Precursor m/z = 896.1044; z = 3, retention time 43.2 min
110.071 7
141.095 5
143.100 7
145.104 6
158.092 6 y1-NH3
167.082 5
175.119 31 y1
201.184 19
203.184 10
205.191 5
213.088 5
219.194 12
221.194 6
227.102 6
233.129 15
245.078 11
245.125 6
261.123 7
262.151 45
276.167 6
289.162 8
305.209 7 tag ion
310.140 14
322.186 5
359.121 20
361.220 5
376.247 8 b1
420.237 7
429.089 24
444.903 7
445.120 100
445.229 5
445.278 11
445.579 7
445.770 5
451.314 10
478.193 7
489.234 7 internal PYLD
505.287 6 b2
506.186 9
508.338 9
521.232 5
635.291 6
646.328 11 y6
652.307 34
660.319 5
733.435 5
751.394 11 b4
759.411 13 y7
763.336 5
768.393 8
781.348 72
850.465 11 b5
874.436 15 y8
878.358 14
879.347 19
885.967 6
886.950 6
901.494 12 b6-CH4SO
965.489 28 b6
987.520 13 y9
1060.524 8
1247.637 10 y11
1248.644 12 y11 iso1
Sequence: [iTRAQ8plex]-AEM[Oxidation]VVDPETM[Oxidation]PYLDIANQTGR, probability 99%
Mods: an iTRAQ 8-plex tag on the N-terminus, oxidation on M3 and oxidation on M10; Chemical formula: C107[13C]7H184N29[15N]O40S2; Error: -0.7 ppm; Share of listed intensity explained: 24%; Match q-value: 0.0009; From protein: Negative regulator of ubiquitin-like proteins 1 (Nub1, A0ABK0LZ87); Residues: 208-228; Precursor neutral mass: 2685.291 Da; Order not fixed by the main ion series: M3-V4, P7-M10, P11-Y12, A16-G20

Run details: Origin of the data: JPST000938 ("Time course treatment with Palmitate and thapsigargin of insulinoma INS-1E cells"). Species: Rattus rattus. Recorded for this sample: material: INS-1E insulinoma cells; strain: INS-1E. Digest: trypsin. Fragmentation: HCD; instrument: LTQ Orbitrap Velos.